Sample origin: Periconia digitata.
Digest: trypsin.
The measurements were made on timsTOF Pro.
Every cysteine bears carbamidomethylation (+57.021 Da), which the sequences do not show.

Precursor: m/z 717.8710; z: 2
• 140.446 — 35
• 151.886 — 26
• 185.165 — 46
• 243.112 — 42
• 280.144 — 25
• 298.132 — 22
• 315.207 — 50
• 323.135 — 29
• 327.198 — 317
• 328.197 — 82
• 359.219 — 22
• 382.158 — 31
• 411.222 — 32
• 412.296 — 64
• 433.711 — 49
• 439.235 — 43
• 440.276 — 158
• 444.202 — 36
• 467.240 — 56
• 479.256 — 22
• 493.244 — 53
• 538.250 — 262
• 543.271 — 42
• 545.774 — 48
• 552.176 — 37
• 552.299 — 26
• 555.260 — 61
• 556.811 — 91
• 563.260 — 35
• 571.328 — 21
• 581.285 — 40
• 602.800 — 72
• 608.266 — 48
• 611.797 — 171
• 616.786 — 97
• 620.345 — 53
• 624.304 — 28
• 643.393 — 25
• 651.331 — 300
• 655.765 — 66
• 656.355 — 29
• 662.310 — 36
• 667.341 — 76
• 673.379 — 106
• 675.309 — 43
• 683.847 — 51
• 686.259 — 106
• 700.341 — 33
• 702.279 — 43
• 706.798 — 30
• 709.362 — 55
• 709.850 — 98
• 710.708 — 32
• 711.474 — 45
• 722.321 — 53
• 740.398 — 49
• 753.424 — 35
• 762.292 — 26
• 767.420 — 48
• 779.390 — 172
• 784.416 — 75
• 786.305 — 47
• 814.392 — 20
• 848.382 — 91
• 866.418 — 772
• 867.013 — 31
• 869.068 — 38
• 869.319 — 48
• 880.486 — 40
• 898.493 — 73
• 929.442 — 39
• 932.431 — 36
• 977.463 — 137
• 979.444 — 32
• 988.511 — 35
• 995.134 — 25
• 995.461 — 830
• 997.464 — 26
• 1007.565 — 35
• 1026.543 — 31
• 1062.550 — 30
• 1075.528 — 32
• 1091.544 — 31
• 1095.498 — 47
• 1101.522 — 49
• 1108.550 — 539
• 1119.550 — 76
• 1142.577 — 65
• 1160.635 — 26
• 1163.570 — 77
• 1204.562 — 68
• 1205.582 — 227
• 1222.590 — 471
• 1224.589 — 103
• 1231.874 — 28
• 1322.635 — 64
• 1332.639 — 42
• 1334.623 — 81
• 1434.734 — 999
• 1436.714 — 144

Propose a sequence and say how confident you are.
LVNLESQLEDFK [high, 99%]

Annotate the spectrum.
prec = 1434.734, y8 = 995.461, y7 = 866.418, y9 = 1108.550, y10 = 1222.590, b3 = 327.198, y5 = 651.331, y4 = 538.250, y6 = 779.390, y10^2 = 611.797, y8-H2O = 977.463, b7 = 784.416, y10-H2O^2 = 602.800, y10-H2O = 1204.562, prec-NH3^2 = 709.362, y7^2 = 433.711, y9-H2O^2 = 545.774, a2 = 185.165, b8-NH3 = 880.486, b9 = 1026.543, b6 = 656.355, b5-NH3 = 552.299

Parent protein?
Nuclear pore complex protein (PDIGIT_LOCUS14405, A0A9W4XZ33), residues 32 to 43.